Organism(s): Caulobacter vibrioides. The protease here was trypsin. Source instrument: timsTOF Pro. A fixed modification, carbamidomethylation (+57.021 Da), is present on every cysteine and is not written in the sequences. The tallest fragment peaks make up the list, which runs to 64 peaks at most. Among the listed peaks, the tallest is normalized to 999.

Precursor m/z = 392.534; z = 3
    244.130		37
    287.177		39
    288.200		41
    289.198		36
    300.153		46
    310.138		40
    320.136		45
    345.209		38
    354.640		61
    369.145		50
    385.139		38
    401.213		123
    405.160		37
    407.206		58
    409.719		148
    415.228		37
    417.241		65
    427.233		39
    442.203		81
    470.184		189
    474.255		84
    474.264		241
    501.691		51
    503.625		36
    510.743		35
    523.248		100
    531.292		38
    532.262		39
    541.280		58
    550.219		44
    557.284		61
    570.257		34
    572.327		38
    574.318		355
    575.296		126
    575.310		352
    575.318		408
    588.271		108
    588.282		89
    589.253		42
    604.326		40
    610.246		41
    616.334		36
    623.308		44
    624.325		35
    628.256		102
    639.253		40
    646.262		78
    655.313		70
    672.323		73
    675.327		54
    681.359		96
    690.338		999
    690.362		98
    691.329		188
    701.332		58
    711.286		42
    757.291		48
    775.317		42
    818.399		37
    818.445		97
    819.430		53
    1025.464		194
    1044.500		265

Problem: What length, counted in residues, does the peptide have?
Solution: 10 residues long.

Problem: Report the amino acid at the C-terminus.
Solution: R (arginine).

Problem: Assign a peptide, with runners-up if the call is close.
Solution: IEDKDTGELR
How sure: near certain, 99%

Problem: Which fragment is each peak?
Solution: 690.338 y6 | 575.318 y5 | 1044.500 y9-18 | 474.264 y4 | 409.719 y7(2+) | 401.213 y7-17(2+) | 523.248 y9-17(2+) | 818.445 y7 | 672.323 y6-18 | 417.241 y3 | 300.153 int GEL | 288.200 y2

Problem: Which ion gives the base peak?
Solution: m/z 690.338 is y6: the last 6 residues (DTGELR), charge 1+.

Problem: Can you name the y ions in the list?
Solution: y2, y3, y4, y5, y6 and y7.

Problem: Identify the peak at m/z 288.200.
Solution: The peak at m/z 288.200 is y2: the last 2 residues (LR), charge 1+.

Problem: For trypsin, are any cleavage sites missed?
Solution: Missed cleavage count: 1; located after K4.